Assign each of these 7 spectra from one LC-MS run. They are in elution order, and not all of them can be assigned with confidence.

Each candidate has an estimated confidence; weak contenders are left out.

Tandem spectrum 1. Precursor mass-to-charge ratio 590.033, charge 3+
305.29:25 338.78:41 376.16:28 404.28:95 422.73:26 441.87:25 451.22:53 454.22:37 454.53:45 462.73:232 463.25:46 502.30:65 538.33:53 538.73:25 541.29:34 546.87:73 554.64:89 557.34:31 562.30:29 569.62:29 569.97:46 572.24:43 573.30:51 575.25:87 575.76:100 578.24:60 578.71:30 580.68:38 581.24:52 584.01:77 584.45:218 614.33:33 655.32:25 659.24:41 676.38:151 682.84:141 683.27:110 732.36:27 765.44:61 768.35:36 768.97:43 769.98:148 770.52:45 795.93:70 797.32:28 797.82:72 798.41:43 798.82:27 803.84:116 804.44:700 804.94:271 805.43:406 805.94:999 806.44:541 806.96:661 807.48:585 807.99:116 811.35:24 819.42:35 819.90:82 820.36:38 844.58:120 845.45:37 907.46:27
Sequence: (+304.21)-VHNLRPAPGAK(+304.21) (very strong, 99%)
Cleavages seen: 7 of 10
Assigned peaks: 404.28 (b1); 451.22 (y1); 462.73 (b5(2+)); 541.29 (b2); 584.45 (p-H2O(3+)); 655.32 (b3); 676.38 (y4); 682.84 (y10(2+)); 768.35 (b4); 844.58 (y6); 845.45 (y6 isotope)

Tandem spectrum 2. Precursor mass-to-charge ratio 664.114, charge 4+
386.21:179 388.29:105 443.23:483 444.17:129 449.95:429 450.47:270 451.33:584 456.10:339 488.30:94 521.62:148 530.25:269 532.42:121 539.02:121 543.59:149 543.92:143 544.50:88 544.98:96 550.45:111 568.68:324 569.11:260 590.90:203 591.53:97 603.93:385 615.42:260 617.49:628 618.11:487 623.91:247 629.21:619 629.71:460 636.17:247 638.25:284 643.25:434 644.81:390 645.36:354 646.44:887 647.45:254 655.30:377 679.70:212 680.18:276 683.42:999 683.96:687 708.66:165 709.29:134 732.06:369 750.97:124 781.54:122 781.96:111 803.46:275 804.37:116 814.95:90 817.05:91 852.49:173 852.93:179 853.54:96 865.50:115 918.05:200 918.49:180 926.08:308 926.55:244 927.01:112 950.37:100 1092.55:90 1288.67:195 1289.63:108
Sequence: (+304.21)-GGLAGTDGK(+304.21)PVAAFWSSGPNR (very strong, 99%)
Cleavages seen: 11 of 20
Assigned peaks: 386.21 (y3); 443.23 (y4); 444.17 (y4 isotope); 530.25 (y5); 532.42 (b3); 617.49 (y6); 644.81 (y12(2+)); 683.42 (b9(2+)); 732.06 (b10(2+)); 781.54 (b11(2+)); 803.46 (y7); 804.37 (y7 isotope); 817.05 (b12(2+)); 926.08 (b14(2+)); 950.37 (y8); 1092.55 (y10); 1288.67 (y12); 1289.63 (y12 isotope)

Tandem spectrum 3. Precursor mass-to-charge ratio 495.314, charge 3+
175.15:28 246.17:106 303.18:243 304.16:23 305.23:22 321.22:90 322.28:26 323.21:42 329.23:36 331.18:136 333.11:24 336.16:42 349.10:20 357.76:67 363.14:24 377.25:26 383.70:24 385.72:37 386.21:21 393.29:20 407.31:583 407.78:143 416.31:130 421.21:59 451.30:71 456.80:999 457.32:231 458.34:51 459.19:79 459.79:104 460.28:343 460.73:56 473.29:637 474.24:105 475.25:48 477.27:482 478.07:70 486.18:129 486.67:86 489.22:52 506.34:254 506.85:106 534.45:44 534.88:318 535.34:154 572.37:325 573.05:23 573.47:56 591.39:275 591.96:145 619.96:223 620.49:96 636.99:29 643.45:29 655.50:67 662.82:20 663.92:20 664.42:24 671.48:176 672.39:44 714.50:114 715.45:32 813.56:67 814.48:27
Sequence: (+304.21)-LPAGAVVVGIGAR (strong, 90%)
Cleavages seen: 9 of 12
Assigned peaks: 175.15 (y1); 246.17 (y2); 303.18 (y3); 385.72 (y8(2+)); 407.31 (b6(2+)); 416.31 (y4); 456.80 (b7(2+)); 473.29 (y5); 474.24 (y5 isotope); 506.34 (b8(2+)); 534.88 (b9(2+)); 572.37 (y6); 591.39 (b10(2+)); 619.96 (b11(2+)); 643.45 (b4); 655.50 (b12(2+)); 671.48 (y7); 672.39 (y7 isotope); 714.50 (b5); 715.45 (b5 isotope); 813.56 (b6); 814.48 (b6 isotope)

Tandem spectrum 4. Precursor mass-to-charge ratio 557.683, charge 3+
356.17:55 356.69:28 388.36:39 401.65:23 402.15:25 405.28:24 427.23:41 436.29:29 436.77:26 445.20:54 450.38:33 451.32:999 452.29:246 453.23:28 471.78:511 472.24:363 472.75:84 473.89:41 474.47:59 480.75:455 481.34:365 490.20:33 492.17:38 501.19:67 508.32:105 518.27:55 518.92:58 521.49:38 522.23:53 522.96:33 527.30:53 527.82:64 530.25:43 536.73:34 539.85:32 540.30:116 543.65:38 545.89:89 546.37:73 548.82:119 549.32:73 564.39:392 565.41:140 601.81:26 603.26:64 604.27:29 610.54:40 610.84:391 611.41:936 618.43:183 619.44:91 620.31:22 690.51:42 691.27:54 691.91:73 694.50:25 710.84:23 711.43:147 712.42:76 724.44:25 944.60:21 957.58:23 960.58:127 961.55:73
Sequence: (+304.21)-TIVPSSAFLK(+304.21) (very strong, 98%)
Cleavages seen: 4 of 9
Assigned peaks: 451.32 (y1); 452.29 (y1 isotope); 471.78 (b7-H2O(2+)); 480.75 (b7(2+)); 527.30 (y7(2+)); 564.39 (y2); 565.41 (y2 isotope); 610.84 (b9(2+)); 618.43 (b3); 619.44 (b3 isotope); 711.43 (y3); 712.42 (y3 isotope); 960.58 (b7); 961.55 (b7 isotope)

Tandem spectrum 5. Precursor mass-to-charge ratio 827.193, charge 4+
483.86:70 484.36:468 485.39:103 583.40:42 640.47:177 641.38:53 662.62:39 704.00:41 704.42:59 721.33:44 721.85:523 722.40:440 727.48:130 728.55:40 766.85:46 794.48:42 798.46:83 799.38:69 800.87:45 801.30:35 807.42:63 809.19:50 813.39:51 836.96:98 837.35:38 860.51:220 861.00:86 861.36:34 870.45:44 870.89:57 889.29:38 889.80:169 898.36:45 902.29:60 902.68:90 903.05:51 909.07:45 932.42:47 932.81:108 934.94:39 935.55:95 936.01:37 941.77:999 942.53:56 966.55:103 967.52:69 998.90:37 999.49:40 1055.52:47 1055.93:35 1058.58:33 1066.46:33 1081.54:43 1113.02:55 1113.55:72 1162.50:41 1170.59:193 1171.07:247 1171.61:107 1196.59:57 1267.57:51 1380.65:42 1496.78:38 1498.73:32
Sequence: (+304.21)-WDSDTTK(+304.21)PSLEQLDDPAASGVPVLR (very strong, 99%)
Cleavages seen: 10 of 24
Assigned peaks: 483.86 (y10(2+)); 484.36 (y4); 485.39 (y4 isotope); 583.40 (y5); 640.47 (y6); 641.38 (y6 isotope); 721.85 (b7(2+)); 727.48 (y7); 728.55 (y7 isotope); 798.46 (y8); 870.45 (b10(2+)); 932.81 (y18(2+)); 966.55 (y10); 967.52 (y10 isotope); 1055.52 (b13(2+)); 1081.54 (y11); 1113.02 (b14(2+)); 1171.07 (b15(2+)); 1196.59 (y12)

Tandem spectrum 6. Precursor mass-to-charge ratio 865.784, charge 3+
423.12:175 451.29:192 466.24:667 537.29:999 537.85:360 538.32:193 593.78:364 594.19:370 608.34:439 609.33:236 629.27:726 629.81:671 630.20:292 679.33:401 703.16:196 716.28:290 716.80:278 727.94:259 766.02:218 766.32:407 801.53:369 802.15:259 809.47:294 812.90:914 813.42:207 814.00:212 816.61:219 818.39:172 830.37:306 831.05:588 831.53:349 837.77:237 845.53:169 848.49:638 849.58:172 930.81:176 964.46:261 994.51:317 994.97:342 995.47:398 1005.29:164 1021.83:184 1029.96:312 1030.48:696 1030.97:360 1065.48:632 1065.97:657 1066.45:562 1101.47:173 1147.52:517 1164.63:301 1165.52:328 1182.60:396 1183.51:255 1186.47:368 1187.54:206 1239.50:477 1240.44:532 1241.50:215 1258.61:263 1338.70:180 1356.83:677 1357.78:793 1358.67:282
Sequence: (+304.21)-ELNALLDLAVGGC(+57.02)DELAAYQR (strong, 90%)
Cleavages seen: 8 of 20
Assigned peaks: 466.24 (y3); 537.29 (y4); 608.34 (y5); 679.33 (b10(2+)); 845.53 (b5); 994.97 (b16(2+)); 1030.48 (b17(2+)); 1065.97 (b18(2+)); 1147.52 (b19(2+)); 1182.60 (y10); 1183.51 (y10 isotope); 1239.50 (y11); 1338.70 (y12); 1356.83 (b10)

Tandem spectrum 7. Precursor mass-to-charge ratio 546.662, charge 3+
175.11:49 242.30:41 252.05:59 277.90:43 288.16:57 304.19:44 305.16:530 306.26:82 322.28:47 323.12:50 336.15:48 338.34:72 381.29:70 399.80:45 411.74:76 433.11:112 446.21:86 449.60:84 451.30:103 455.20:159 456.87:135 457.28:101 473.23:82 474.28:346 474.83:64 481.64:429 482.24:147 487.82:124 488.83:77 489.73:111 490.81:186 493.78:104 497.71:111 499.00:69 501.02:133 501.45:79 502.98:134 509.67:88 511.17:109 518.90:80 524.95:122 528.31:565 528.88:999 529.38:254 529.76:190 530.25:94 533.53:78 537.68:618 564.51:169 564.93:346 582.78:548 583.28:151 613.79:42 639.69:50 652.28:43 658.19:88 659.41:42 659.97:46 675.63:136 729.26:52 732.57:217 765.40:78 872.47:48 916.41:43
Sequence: (+304.21)-AYLIGSALAWLR (moderate, 70%); else (+304.21)-AYLLGSALAWLR (very weak, 15%)
I/L variants: identical fragment masses.
Assigned peaks, assuming the first: 175.11 (y1); 288.16 (y2); 455.20 (b6(2+)); 457.28 (y3-NH3); 474.28 (y3); 481.64 (b7-H2O(2+)); 490.81 (b7(2+)); 493.78 (y9(2+)); 511.17 (a2); 528.31 (y4-NH3); 582.78 (b9(2+)); 652.28 (b3); 658.19 (y5); 732.57 (b11(2+)); 765.40 (b4)

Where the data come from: Sample source (organism): Streptomyces formicae. Recorded for this sample: material: whole-cell biomass; medium: SFM agar; time: 5 days growth. Cleavage enzyme: trypsin. Peptides were fragmented with CID and the spectra were recorded on Orbitrap Eclipse. Fragment tolerance: 0.5 m/z.